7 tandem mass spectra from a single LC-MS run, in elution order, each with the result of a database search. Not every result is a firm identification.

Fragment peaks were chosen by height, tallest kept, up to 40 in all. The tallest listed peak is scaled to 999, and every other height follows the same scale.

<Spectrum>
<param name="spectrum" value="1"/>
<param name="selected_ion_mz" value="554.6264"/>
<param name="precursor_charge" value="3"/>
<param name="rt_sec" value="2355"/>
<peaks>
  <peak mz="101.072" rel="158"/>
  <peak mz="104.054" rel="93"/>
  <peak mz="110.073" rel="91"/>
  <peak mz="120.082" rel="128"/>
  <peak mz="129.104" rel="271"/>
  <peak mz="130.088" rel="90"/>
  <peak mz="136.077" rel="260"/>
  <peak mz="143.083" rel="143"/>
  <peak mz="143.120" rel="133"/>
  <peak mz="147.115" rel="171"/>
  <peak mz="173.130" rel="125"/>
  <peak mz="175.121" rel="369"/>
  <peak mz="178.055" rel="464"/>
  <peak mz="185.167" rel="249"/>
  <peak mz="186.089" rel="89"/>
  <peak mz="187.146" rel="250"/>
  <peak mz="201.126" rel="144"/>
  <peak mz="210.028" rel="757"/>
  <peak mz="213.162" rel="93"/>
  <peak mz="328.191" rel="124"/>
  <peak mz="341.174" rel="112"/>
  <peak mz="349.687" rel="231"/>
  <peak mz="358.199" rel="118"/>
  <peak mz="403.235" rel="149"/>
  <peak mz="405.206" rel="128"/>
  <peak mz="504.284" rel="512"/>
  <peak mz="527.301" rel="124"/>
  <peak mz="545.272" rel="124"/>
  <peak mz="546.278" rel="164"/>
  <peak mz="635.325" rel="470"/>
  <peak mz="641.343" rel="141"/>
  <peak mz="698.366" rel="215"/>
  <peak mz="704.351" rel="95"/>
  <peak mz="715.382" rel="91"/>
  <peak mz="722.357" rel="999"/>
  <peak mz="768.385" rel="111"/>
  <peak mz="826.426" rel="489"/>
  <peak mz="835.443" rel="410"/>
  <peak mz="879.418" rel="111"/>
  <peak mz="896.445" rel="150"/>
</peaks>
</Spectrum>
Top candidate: LREQNGQLSMTLDR with an M+1 precursor
Conf.: almost certain
Runners-up: none
Backbone bonds with an ion: 9 of 13
Assigned peaks:
175.121: y1+
403.235: y3+
504.284: y4+
635.325: y5+
722.357: y6+
835.443: y7+
527.301: b4+
641.343: b5+
698.366: b6+
349.687: b6++
826.426: b7+
704.351: y6-H2O+
341.174: b6-NH3++
405.206: b7-NH3++
173.130: int(LS-CO)
186.089: int(GQ)
201.126: int(LS)
101.072: immonium Q
104.054: immonium M

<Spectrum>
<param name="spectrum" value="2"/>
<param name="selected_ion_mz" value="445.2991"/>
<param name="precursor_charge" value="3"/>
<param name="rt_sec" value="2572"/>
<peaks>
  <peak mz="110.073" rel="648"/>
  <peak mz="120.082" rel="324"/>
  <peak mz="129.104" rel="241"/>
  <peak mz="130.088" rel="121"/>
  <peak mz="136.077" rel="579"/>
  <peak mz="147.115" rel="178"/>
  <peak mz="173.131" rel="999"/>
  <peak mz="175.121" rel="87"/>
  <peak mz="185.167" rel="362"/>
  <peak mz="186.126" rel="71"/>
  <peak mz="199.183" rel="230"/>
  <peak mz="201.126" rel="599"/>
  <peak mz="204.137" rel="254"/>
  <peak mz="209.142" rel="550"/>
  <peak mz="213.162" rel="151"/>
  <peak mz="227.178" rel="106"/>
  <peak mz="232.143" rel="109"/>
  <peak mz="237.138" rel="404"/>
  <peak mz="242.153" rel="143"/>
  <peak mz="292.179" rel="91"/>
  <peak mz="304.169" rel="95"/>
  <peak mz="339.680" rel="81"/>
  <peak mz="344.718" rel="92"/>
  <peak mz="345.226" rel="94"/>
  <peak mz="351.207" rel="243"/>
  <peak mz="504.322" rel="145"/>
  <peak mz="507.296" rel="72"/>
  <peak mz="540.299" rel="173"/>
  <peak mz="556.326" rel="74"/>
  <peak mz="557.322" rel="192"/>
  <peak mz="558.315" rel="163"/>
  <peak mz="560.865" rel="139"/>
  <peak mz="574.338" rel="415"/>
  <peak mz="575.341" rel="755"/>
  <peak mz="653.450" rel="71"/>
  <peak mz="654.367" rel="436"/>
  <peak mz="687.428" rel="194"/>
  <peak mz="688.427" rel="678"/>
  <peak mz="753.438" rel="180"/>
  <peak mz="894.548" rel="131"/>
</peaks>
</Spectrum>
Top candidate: VIILGPSPKPIAK with an M+1 precursor
Conf.: highly likely
Runners-up: none
Backbone bonds with an ion: 4 of 12
Assigned peaks:
147.115: y1+
894.548: y9+
504.322: y10++
560.865: y11++
213.162: b2+
129.104: y1-H2O+
130.088: y1-NH3+
201.126: y2-NH3+
185.167: a2+

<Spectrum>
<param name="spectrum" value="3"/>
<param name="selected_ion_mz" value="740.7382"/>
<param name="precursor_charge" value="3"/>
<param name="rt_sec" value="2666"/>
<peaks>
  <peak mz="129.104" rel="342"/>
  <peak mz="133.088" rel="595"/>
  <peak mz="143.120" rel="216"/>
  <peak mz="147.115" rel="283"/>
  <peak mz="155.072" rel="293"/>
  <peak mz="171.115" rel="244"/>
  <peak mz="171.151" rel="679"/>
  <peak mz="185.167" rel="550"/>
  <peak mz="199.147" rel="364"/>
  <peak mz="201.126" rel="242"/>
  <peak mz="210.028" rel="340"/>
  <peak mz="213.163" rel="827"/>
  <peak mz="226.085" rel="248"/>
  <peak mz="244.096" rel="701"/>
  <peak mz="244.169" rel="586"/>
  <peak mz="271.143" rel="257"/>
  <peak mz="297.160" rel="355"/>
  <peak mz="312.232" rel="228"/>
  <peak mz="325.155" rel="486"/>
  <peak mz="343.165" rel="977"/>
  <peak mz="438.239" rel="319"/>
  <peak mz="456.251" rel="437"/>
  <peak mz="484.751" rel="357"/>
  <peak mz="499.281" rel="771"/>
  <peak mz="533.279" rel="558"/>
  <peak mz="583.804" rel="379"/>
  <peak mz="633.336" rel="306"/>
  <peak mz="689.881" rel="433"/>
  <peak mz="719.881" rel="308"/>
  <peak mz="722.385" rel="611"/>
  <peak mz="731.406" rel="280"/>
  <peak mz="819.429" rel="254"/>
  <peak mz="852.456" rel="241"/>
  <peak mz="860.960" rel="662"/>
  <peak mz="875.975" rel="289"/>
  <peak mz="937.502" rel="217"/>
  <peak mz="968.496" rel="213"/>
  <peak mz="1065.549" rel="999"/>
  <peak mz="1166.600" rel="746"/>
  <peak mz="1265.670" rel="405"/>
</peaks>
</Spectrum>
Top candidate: VVGN(+0.98)VIAQPEVDKEATPDIPK
Conf.: highly likely
Runners-up: none
Precursor mass error: +10.9 ppm | Backbone bonds with an ion: 6 of 20
Assigned peaks:
147.115: y1+
244.169: y2+
719.881: y13++
819.429: y15++
875.975: y16++
199.147: b2+
129.104: y1-H2O+
852.456: y8-H2O+
171.151: a2+

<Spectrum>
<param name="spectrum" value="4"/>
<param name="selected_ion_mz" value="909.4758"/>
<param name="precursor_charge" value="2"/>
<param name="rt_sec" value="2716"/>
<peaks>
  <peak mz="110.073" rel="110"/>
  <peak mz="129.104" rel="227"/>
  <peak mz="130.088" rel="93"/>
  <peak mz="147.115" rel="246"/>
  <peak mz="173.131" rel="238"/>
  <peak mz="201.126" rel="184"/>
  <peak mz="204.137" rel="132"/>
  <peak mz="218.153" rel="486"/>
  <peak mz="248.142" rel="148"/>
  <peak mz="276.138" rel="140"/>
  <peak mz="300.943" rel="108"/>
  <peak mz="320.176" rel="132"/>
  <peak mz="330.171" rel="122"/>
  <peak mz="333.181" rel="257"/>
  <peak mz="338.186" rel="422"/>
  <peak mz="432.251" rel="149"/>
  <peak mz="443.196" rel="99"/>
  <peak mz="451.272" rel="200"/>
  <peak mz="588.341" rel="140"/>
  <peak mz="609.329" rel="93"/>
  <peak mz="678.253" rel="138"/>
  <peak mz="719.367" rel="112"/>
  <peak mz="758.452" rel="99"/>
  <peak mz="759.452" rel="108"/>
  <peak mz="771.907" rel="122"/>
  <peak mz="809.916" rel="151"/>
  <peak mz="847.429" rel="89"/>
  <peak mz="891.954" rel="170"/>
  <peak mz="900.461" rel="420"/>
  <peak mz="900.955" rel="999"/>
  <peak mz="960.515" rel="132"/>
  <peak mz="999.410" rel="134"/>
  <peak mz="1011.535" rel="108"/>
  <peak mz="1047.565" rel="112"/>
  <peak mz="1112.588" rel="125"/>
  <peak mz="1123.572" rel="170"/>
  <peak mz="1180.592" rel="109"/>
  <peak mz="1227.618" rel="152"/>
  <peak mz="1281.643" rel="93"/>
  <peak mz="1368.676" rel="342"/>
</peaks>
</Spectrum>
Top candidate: QFTTLDTHDGIGVVDAK with an M+1 precursor
Conf.: highly likely
Runners-up: none
Backbone bonds with an ion: 7 of 16
Assigned peaks:
147.115: y1+
218.153: y2+
333.181: y3+
432.251: y4+
588.341: y6+
758.452: y8+
276.138: b2+
129.104: y1-H2O+
130.088: y1-NH3+
201.126: y2-NH3+
248.142: a2+
900.461: prec-NH3++
330.171: int(TLD)
110.073: immonium H
759.452: y8+ 13C
900.955: prec-NH3++ 13C

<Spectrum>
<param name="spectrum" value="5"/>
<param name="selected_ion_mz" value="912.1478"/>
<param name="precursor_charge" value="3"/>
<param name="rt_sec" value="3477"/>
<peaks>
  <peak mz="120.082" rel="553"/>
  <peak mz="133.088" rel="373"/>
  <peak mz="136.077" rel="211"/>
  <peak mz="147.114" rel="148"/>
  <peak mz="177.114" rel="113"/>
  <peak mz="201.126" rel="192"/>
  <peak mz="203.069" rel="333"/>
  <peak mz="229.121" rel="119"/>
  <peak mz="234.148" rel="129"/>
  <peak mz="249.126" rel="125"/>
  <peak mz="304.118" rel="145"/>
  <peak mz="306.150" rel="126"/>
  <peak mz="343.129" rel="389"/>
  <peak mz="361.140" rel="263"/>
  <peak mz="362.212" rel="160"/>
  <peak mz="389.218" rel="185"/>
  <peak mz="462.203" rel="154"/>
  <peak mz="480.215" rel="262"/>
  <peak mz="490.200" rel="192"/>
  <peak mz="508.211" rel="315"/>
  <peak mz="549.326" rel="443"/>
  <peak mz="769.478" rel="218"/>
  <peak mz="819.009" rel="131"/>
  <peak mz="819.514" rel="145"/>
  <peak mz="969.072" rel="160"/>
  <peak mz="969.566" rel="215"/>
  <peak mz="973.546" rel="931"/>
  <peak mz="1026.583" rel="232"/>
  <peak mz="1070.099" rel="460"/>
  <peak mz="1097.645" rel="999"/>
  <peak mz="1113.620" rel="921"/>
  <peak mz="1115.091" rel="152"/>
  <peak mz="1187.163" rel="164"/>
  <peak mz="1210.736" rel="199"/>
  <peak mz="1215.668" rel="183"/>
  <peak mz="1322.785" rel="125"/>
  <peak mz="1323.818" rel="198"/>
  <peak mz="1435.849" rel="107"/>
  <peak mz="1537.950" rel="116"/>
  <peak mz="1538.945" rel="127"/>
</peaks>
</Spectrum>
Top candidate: SDTGFSSDDNAVTILIPGRLPETLSK with an M+1 precursor
Conf.: almost certain
Runners-up: none
Backbone bonds with an ion: 14 of 25
Assigned peaks:
147.114: y1+
234.148: y2+
1097.645: y10+
549.326: y10++
1210.736: y11+
1323.818: y12+
1537.950: y14+
769.478: y14++
819.009: y15++
969.072: y18++
1026.583: y19++
1070.099: y20++
1113.620: y21++
1215.668: y23++
203.069: b2+
304.118: b3+
361.140: b4+
508.211: b5+
343.129: b4-H2O+
490.200: b5-H2O+
480.215: a5+
201.126: int(VT)
306.150: int(TGF)
120.082: immonium F
819.514: y15++ 13C
969.566: y18++ 13C
1538.945: y14+ 13C

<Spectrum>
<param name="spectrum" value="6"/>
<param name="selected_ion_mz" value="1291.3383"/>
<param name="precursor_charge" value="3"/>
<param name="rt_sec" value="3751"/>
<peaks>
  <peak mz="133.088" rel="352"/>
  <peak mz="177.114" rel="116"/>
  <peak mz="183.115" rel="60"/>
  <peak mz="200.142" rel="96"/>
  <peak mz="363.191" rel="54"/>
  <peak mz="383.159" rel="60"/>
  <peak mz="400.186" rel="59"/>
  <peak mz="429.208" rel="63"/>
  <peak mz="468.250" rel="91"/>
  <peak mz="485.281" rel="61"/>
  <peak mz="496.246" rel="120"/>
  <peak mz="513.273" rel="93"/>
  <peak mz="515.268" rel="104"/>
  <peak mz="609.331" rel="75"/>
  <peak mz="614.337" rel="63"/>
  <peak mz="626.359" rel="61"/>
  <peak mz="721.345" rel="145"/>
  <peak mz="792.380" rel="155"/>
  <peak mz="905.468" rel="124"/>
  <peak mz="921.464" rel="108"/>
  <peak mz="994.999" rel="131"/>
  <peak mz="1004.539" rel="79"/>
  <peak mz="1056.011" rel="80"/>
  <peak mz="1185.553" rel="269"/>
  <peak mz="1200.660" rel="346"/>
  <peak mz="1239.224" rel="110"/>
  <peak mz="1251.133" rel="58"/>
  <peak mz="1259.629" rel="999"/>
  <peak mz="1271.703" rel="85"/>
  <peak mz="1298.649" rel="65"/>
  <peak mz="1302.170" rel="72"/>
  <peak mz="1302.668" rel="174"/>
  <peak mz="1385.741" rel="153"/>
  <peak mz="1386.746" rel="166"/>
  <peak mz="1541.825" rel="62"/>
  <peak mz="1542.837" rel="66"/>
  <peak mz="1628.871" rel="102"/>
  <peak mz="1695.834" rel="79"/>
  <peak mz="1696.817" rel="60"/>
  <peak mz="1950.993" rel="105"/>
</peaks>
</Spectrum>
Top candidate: QVDGIIFM(+15.99)GNELDHEVVNTISGVNAPVVLAGSVDSEK with an M+3 precursor
Conf.: more likely than not
Runners-up: none
Assigned peaks:
363.191: y3+
721.345: y7+
792.380: y8+
905.468: y9+
1004.539: y10+
1200.660: y12+
1271.703: y13+
1385.741: y14+
1541.825: y16+
1628.871: y17+
400.186: b4+
513.273: b5+
626.359: b6+
383.159: b4-NH3+
496.246: b5-NH3+
609.331: b6-NH3+
1056.011: b19-NH3++
200.142: a2+
485.281: a5+
1386.746: y14+ 13C
1542.837: y16+ 13C

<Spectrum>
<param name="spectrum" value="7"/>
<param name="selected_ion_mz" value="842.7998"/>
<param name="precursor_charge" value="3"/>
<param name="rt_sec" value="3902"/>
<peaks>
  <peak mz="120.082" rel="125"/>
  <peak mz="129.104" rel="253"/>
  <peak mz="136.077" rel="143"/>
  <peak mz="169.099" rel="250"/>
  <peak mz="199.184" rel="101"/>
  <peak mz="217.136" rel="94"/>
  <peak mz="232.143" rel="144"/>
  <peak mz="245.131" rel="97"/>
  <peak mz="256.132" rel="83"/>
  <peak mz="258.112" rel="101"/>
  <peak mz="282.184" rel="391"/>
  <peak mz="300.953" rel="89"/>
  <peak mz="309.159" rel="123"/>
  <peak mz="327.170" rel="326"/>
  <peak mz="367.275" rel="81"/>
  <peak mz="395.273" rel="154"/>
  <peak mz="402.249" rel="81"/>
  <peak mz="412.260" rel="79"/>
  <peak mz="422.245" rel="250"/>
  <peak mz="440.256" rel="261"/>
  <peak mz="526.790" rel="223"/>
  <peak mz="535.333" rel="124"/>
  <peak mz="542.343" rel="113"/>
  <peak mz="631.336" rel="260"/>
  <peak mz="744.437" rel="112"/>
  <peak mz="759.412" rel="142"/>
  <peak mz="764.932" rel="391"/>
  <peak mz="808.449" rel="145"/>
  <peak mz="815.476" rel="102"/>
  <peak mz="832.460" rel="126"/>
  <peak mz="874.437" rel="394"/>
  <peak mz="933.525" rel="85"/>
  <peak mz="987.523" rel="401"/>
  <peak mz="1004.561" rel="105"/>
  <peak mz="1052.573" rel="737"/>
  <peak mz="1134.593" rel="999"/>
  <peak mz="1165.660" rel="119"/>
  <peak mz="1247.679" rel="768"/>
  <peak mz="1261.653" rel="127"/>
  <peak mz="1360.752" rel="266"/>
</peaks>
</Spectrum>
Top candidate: KIGQEYITAQEVLPFFAMQLAK with an M+1 precursor
Conf.: highly likely
Runners-up: none
Backbone bonds with an ion: 7 of 21
Assigned peaks:
808.449: y7+
1052.573: y9+
526.790: y9++
1165.660: y10+
832.460: b7+
933.525: b8+
1004.561: b9+
1261.653: b11+
631.336: b11++
1360.752: b12+
129.104: y1-H2O+
1247.679: y11-NH3+
282.184: b3-NH3+
987.523: b9-NH3+
217.136: int(PF-CO)
245.131: int(PF)
258.112: int(QE)
120.082: immonium F
136.077: immonium Y

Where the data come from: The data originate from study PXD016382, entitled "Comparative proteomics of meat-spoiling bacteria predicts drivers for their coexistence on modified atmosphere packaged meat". Recorded for this sample: material: bacterial cells; medium: meat simulation medium; time: exponential growth phase. Protease: trypsin. MS/MS on Q Exactive HF-X, fragmentation by HCD.